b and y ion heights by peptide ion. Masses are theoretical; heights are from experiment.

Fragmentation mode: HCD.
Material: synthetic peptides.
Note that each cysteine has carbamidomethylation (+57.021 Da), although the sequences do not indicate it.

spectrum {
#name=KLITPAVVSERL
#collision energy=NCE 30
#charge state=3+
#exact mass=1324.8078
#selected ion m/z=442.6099
m/z (Th) | rel. int. [%] | assignment
504.278 | 100 | y4
603.346 | 77 | y5
624.408 | 60 | b6
723.476 | 34 | b7
456.318 | 22 | b4
702.414 | 16 | y6
417.246 | 11 | y3
302.177 | 8 | y5(2+)
288.203 | 4 | y2
132.102 | 3 | y1
252.642 | 3 | y4(2+)
355.270 | 3 | b3
773.452 | 3 | y7
277.189 | 2 | b5(2+)
486.280 | 2 | y9(2+)
312.708 | 1 | b6(2+)
362.242 | 1 | b7(2+)
435.756 | 1 | y8(2+)
553.371 | 1 | b5
}

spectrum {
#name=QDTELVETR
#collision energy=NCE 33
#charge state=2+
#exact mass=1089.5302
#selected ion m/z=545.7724
m/z (Th) | rel. int. [%] | assignment
504.278 | 100 | y4
617.362 | 99 | y5
276.167 | 75 | y2
847.452 | 69 | y7
405.209 | 67 | y3
746.404 | 41 | y6
962.479 | 25 | y8
175.119 | 21 | y1
244.093 | 17 | b2
345.140 | 4 | b3
474.183 | 3 | b4
}

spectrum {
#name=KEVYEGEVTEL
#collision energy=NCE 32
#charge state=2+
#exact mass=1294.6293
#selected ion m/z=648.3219
m/z (Th) | rel. int. [%] | assignment
835.383 | 100 | b7
934.452 | 68 | b8
1035.499 | 38 | b9
132.102 | 37 | y1
649.319 | 26 | b5
1164.542 | 26 | b10
357.213 | 19 | b3
362.192 | 14 | y3
706.341 | 14 | b6
518.253 | 13 | b9(2+)
520.277 | 13 | b4
261.145 | 12 | y2
258.145 | 9 | b2
418.195 | 3 | b7(2+)
461.261 | 3 | y4
}

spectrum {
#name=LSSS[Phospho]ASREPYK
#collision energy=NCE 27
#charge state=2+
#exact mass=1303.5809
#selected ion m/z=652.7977
m/z (Th) | rel. int. [%] | assignment
407.229 | 100 | y3
596.256 | 94 | y10(2+)
898.367 | 65 | b8
147.113 | 50 | y1
552.740 | 50 | y9(2+)
850.442 | 46 | y7
1158.483 | 44 | b10
779.405 | 35 | y6
201.123 | 30 | b2
509.224 | 17 | y8(2+)
769.324 | 17 | b7
1104.472 | 16 | y9
536.271 | 15 | y4
692.373 | 14 | y5
498.213 | 12 | b9(2+)
310.176 | 9 | y2
425.725 | 9 | y7(2+)
455.154 | 8 | b4
1017.440 | 7 | y8
}

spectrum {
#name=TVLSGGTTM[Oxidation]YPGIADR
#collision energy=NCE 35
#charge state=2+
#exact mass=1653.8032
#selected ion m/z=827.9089
m/z (Th) | rel. int. [%] | assignment
201.123 | 100 | b2
628.341 | 82 | y6
175.119 | 36 | y1
791.405 | 28 | y7
361.183 | 22 | y3
1341.610 | 16 | y13
314.207 | 11 | b3
1254.578 | 11 | y12
531.289 | 10 | y5
1039.488 | 10 | y9
938.440 | 9 | y8
290.146 | 7 | y2
1197.557 | 6 | y11
1454.694 | 6 | y14
1140.535 | 4 | y10
401.239 | 3 | b4
474.267 | 3 | y4
515.282 | 2 | b6
520.247 | 2 | y9(2+)
}

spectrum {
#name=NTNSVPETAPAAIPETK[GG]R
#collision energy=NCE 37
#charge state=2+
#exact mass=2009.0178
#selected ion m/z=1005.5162
m/z (Th) | rel. int. [%] | assignment
1494.791 | 100 | y13
1096.611 | 57 | y9
744.400 | 44 | y5
216.098 | 33 | b2
1268.696 | 17 | y11
1167.648 | 13 | y10
417.173 | 11 | b4
518.305 | 8 | y3
857.484 | 7 | y6
928.521 | 7 | y7
175.119 | 6 | y1
330.141 | 4 | b3
999.558 | 4 | y8
417.257 | 3 | y2
1397.738 | 3 | y12
516.241 | 2 | b5
1593.859 | 2 | y14
}

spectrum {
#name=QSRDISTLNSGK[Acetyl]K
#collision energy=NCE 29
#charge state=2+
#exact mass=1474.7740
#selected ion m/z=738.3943
m/z (Th) | rel. int. [%] | assignment
461.272 | 100 | y4
1159.570 | 100 | b11
147.113 | 83 | y1
317.218 | 74 | y2
575.315 | 66 | y5
374.240 | 59 | y3
876.479 | 59 | y8
1015.517 | 55 | b9
1329.676 | 55 | b12
901.474 | 51 | b8
487.226 | 46 | b4
1102.549 | 43 | b10
688.399 | 19 | y6
600.310 | 18 | b5
788.390 | 16 | b7
1104.589 | 16 | y10
665.341 | 13 | b12(2+)
}

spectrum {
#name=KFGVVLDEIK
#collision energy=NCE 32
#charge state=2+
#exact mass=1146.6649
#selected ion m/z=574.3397
m/z (Th) | rel. int. [%] | assignment
872.509 | 100 | y8
1019.577 | 90 | y9
147.113 | 53 | y1
260.197 | 47 | y2
716.419 | 41 | y6
888.483 | 39 | b8
617.350 | 22 | y5
276.171 | 19 | b2
504.266 | 17 | y4
759.440 | 17 | b7
1001.567 | 17 | b9
389.239 | 15 | y3
815.487 | 10 | y7
432.261 | 8 | b4
531.329 | 8 | b5
644.413 | 8 | b6
}

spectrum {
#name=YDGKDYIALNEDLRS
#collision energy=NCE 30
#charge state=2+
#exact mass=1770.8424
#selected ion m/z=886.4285
m/z (Th) | rel. int. [%] | assignment
917.469 | 100 | y8
375.235 | 50 | y3
1308.643 | 45 | y11
1030.553 | 41 | y9
846.432 | 35 | y7
747.383 | 31 | y13(2+)
733.348 | 30 | y6
1193.616 | 30 | y10
579.241 | 29 | b5
742.304 | 25 | b6
855.388 | 22 | b7
464.214 | 12 | b4
279.098 | 10 | b2
926.425 | 10 | b8
490.262 | 9 | y4
804.897 | 8 | y14(2+)
619.305 | 7 | y5
833.907 | 7 | b14(2+)
718.873 | 6 | y12(2+)
336.119 | 5 | b3
262.151 | 4 | y2
1039.510 | 4 | b9
1397.622 | 4 | b12
1493.759 | 3 | y13
428.198 | 2 | b7(2+)
1153.552 | 1 | b10
}

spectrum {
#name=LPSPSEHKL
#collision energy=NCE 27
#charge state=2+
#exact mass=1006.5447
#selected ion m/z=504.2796
m/z (Th) | rel. int. [%] | assignment
447.738 | 100 | y8(2+)
710.383 | 39 | y6
797.415 | 38 | y7
438.732 | 19 | b8(2+)
894.468 | 18 | y8
211.144 | 12 | b2
399.211 | 11 | y7(2+)
298.176 | 10 | b3
260.197 | 8 | y2
355.695 | 8 | y6(2+)
397.256 | 7 | y3
613.330 | 4 | y5
132.102 | 3 | y1
748.362 | 3 | b7
}

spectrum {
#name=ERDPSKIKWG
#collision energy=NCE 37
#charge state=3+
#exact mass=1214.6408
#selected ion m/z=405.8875
m/z (Th) | rel. int. [%] | assignment
401.178 | 100 | b3
286.151 | 22 | b2
390.214 | 17 | y3
262.119 | 11 | y2
585.263 | 9 | b5
408.242 | 8 | y7(2+)
718.425 | 5 | y6
631.393 | 3 | y5
826.442 | 3 | b7
}